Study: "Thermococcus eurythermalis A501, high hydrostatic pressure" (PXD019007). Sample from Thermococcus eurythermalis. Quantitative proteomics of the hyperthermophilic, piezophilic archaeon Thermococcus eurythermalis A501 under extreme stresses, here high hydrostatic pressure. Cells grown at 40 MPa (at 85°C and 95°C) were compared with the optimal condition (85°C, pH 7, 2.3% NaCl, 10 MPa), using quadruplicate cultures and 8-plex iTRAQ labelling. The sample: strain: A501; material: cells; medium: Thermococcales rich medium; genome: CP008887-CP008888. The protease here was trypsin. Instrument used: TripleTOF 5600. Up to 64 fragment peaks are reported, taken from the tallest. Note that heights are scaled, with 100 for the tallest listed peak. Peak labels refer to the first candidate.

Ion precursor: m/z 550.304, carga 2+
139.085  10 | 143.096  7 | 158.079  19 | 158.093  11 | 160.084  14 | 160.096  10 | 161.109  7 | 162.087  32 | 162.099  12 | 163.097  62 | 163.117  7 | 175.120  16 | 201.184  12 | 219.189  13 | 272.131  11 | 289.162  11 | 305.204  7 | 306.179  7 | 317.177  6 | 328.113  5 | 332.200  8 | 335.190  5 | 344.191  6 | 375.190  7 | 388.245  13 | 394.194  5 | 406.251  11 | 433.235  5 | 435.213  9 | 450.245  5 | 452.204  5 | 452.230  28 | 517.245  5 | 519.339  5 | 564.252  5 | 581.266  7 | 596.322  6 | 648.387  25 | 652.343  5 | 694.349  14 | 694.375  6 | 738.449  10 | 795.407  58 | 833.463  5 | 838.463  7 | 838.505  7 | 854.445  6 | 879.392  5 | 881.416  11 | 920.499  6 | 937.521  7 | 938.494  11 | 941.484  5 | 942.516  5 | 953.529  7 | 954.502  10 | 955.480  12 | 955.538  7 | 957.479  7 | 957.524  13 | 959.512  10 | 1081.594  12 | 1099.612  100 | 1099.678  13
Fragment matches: 175.120 (y1) | 289.162 (y3) | 452.230 (y4) | 581.266 (y5) | 694.349 (y6) | 519.339 (b2) | 648.387 (b3) | 158.093 (y1-NH3) | 272.131 (y3-NH3) | 564.252 (y5-NH3) | 1099.612 (parent)
Peptide call: (itraq8)-TIEYGGR (0.99)
Modifications: an iTRAQ 8-plex tag on the N-terminus
Elemental formula: C41[13C]7H78N13[15N]O15
Calculated monoisotopic mass: 1098.5976 Da
Intensity explained: 29%
Protein's organism: Thermococcus eurythermalis
Neutral mass: 1098.593 Da